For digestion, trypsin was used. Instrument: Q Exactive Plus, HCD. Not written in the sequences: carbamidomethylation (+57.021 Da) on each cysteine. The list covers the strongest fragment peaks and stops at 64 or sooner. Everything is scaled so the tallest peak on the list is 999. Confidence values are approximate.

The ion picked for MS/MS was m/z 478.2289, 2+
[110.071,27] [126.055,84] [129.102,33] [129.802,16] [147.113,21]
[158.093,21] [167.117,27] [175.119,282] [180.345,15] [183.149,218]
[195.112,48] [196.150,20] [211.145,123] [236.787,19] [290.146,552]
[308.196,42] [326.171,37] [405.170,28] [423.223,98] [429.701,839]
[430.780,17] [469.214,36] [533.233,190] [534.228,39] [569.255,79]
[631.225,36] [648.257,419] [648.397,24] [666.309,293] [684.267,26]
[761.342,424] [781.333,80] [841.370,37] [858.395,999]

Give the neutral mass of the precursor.
It is 954.443 Da, since (m/z − 1.00728) × 2 gives that value.

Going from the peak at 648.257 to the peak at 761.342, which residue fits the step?
They sit 113.085 apart, and that matches leucine or isoleucine (L/I) (residue mass 113.084).

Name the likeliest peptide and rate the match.
PPLDQDDR (firm, 99%)

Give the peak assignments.
* 158.093 = y1-NH3
* 167.117 = a2
* 175.119 = y1
* 183.149 = int PL-CO
* 195.112 = b2
* 211.145 = int PL
* 290.146 = y2
* 308.196 = b3
* 326.171 = int PLD
* 405.170 = y3
* 423.223 = b4
* 429.701 = y7^2+
* 533.233 = y4
* 569.255 = int PLDQD
* 631.225 = y5-NH3
* 648.257 = y5
* 666.309 = b6
* 761.342 = y6
* 781.333 = b7
* 841.370 = y7-NH3
* 858.395 = y7

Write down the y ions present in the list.
y1, y2, y3, y4, y5, y6 and y7.